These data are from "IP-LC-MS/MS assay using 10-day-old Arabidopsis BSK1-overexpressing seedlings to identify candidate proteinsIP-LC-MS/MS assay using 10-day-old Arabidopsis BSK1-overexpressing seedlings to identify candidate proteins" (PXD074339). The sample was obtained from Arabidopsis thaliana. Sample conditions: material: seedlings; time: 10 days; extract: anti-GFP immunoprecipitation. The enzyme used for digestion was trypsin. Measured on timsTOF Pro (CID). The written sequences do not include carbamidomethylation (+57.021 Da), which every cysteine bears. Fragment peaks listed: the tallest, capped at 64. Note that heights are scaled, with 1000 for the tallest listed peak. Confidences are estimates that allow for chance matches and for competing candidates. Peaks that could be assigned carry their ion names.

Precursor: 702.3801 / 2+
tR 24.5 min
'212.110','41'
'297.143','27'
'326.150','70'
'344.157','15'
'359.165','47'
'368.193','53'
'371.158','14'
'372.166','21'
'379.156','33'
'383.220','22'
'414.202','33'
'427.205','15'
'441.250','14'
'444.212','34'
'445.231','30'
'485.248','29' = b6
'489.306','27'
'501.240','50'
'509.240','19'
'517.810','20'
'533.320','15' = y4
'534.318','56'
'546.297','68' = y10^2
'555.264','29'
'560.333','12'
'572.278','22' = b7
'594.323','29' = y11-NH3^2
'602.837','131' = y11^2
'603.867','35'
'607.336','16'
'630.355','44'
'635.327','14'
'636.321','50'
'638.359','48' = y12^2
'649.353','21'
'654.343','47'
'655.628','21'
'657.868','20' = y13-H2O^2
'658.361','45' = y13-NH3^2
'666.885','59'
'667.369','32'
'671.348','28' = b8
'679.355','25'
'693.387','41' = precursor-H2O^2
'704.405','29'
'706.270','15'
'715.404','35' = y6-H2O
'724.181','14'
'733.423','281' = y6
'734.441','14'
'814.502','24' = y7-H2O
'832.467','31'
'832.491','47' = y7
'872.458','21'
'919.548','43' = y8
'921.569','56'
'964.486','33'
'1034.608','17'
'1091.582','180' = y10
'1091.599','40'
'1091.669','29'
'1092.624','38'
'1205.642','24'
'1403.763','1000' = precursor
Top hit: AGALGDSVSITREK
Probability: 0.90
Close rivals: nothing close
Mods: none
Molecular formula: C58H102N18O22
Calculated mass: 1402.7416 Da
Error: +2.9 ppm
Bond coverage: 7 of 13
Protein: Large ribosomal subunit protein eL22y (RPL22C, Q9FE58)
Protein positions: 50-63
Species: Arabidopsis thaliana